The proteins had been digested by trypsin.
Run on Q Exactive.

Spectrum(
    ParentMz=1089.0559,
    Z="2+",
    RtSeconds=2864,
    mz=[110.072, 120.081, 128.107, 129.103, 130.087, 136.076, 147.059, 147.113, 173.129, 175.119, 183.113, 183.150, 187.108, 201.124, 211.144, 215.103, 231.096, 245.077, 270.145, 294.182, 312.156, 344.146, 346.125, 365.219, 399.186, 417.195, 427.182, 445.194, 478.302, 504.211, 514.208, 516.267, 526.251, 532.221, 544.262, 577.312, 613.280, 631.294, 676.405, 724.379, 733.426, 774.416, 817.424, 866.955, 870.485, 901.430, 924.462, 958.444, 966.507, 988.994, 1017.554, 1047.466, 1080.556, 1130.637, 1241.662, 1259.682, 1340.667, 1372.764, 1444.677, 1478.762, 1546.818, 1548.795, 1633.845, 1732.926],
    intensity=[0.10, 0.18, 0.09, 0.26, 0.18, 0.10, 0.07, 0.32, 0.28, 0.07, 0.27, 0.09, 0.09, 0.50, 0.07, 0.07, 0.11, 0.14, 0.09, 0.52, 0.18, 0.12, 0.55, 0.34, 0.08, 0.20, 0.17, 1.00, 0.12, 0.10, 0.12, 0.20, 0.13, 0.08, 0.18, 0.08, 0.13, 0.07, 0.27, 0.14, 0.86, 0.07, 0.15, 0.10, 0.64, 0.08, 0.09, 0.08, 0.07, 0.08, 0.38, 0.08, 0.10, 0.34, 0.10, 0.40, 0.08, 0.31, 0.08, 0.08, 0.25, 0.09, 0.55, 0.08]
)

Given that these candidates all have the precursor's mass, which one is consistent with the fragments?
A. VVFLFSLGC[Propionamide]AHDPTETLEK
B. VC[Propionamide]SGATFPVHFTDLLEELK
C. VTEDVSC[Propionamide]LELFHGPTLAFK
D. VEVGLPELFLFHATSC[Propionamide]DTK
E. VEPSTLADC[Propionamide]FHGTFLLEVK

VTEDVSC[Propionamide]LELFHGPTLAFK, listed as C.

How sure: secure
Marked peaks:
147.11 y1
294.18 y2
365.22 y3
478.30 y4
676.41 y6
733.43 y7
870.49 y8
1017.55 y9
1130.64 y10
1259.68 y11
1372.76 y12
1546.82 y13
1633.85 y14
817.42 y14(2+)
1732.93 y15
866.96 y15(2+)
988.99 y17(2+)
201.12 b2
445.19 b4
544.26 b5
631.29 b6
1047.47 b9
1444.68 b12
129.10 y1-H2O
130.09 y1-NH3
1241.66 y11-H2O
183.11 b2-H2O
312.16 b3-H2O
427.18 b4-H2O
526.25 b5-H2O
613.28 b6-H2O
173.13 a2
417.20 a4
516.27 a5
187.11 int. VS
215.10 int. DV
231.10 int. TE
245.08 int. ED
344.15 int. EDV
346.13 int. TED
504.21 int. SC[Propionamide]LE
110.07 imm. H
120.08 imm. F